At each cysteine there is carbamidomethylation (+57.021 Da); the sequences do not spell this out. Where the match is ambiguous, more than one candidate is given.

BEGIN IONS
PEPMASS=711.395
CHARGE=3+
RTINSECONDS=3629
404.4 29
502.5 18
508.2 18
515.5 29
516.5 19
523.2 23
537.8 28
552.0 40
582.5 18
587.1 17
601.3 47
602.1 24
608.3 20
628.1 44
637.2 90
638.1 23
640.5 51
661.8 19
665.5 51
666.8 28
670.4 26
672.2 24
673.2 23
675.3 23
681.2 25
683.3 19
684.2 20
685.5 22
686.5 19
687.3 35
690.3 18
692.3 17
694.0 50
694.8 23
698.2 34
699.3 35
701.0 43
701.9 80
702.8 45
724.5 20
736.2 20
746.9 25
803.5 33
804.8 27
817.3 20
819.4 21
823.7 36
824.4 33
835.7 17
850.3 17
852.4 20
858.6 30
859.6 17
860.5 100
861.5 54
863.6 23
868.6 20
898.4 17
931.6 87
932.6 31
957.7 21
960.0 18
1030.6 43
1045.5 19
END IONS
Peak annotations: 860.5 y8 | 637.2 b12²⁺ | 931.6 y9 | 861.5 y8+i | 665.5 b13²⁺ | 640.5 y6 | 601.3 b11²⁺ | 1030.6 y10 | 552.0 b10²⁺ | 687.3 b6-NH3 | 803.5 y7 | 932.6 y9+i | 746.9 b14²⁺ | 852.4 y16²⁺ or b16²⁺
Ranked matches: {"GIEEQM(ox)KNGVVAGYPLIGLK": "tentative", "GIEEQM(ox)KNGVVAGYPLLGLK": "tentative"}

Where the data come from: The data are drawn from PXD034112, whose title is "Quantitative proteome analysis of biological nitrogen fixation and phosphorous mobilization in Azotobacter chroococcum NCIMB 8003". Recorded for this sample: organism: Azotobacter chroococcum; strain: NCIMB 8003; material: cells. Proteins were proteolysed with trypsin. Spectra were acquired by CID fragmentation; the instrument was Orbitrap Fusion. Expect fragment mass errors of up to 0.5 m/z.